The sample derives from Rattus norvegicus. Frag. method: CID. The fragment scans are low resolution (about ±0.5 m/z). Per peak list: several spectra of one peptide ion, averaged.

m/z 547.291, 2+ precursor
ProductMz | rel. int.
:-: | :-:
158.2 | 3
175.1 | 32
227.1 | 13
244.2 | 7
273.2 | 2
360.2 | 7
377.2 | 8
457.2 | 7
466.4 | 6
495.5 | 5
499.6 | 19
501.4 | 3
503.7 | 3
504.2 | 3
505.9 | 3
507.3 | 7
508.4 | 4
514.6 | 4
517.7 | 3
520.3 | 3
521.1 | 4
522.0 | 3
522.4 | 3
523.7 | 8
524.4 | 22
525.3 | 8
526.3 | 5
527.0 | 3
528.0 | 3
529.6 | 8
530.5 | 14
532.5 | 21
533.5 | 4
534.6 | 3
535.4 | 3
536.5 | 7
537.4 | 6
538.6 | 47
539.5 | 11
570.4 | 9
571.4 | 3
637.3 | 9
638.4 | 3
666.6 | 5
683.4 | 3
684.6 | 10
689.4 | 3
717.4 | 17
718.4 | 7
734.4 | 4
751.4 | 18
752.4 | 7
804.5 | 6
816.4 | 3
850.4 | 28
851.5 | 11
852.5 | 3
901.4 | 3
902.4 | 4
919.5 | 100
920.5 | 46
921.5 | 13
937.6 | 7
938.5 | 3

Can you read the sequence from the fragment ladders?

Converting the precursor at m/z 547.291 (2+) to neutral mass gives 1092.567 Da.

y series (read from the C-terminus; start 19.018, water plus a proton):
y1 175.1: +156.1 = R
y3 377.2: +202.1 = a gap, perhaps A + M, or C + V, or D + S, or T + T
y4 524.4: +147.2 = F
y5 637.3: +112.9 = L/I
y6 751.4: +114.1 = N
y7 850.4: +99.0 = V
Spacing between the final y ion and MH+: 243.2 = a gap, perhaps D + K/Q, or E + N, or G + W, or R + S

b-ion ladder, read starting at the N-terminus, from a single proton (1.007):
b2 244.2: +243.2 = a gap, perhaps D + K/Q, or E + N, or G + W, or R + S
b4 457.2: +213.0 = a gap, perhaps G + R, or N + V
b5 570.4: +113.2 = L/I
b6 717.4: +147.0 = F
b7 804.5: +87.1 = S
b8 919.5: +115.0 = D
Last b ion to MH+ minus water: 156.1 = R

These singly charged ions give only part of the sequence: {243.2}VNLFSDR. Read L as L or I.

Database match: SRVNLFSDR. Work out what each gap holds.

243.2: SR, 243.133 by calculation
Whole peptide: calculated 1092.568 Da, measured 1092.567.

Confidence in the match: near certain
Fragment matches:
y_1 175.1
y_3 377.2
y_4 524.4
y_5 637.3
y_6 751.4
y_7 850.4
b_2 244.2
b_4 457.2
b_5 570.4
b_6 717.4
b_7 804.5
b_8 919.5
y_1-NH3 158.2
y_2-NH3 273.2
y_3-NH3 360.2
y_4-NH3 507.3
y_6-NH3 734.4
b_2-NH3 227.1
b_8-H2O 901.4
b_8-NH3 902.4
a_6 689.4
parent-H2O^2+ 538.6
y_4 isotope 525.3
b_5 isotope 571.4
y_5 isotope 638.4
b_6 isotope 718.4
y_6 isotope 752.4
y_7 isotope 851.5
b_8 isotope 920.5